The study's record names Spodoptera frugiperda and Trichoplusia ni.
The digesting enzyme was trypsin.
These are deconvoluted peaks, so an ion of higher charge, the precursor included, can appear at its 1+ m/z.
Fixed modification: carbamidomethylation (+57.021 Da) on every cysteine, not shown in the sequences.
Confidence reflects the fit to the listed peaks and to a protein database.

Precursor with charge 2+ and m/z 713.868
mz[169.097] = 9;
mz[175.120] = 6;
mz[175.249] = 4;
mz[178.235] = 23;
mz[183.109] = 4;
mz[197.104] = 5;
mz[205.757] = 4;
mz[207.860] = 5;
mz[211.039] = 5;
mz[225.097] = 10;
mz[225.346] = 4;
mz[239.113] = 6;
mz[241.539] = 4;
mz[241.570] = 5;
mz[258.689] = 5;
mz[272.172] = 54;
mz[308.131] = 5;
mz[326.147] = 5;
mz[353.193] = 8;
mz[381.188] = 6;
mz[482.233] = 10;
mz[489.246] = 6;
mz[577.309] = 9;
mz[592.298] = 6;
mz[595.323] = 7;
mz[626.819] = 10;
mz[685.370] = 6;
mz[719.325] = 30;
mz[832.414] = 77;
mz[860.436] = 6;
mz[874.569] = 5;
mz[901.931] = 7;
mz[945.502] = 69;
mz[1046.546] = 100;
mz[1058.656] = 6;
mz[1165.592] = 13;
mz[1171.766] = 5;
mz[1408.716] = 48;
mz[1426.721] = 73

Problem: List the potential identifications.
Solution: GVSHTILTEENAR (99%)

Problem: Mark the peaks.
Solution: 175.120 is y(1) | 489.246 is y(4) | 719.325 is y(6) | 832.414 is y(7) | 945.502 is y(8) | 1046.546 is y(9) | 592.298 is y(10)++ | 685.370 is y(12)++ | 381.188 is b(4) | 482.233 is b(5) | 595.323 is b(6) | 626.819 is b(12)++ | 1165.592 is y(10)-H2O | 577.309 is b(6)-H2O | 353.193 is a(4) | 1426.721 is parent | 197.104 is int. SH-CO | 225.097 is int. SH | 239.113 is int. HT | 326.147 is int. SHT

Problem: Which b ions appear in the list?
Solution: b4, b5, b6 and b12.

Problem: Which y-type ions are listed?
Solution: y1, y4, y6, y7, y8, y9, y10 and y12.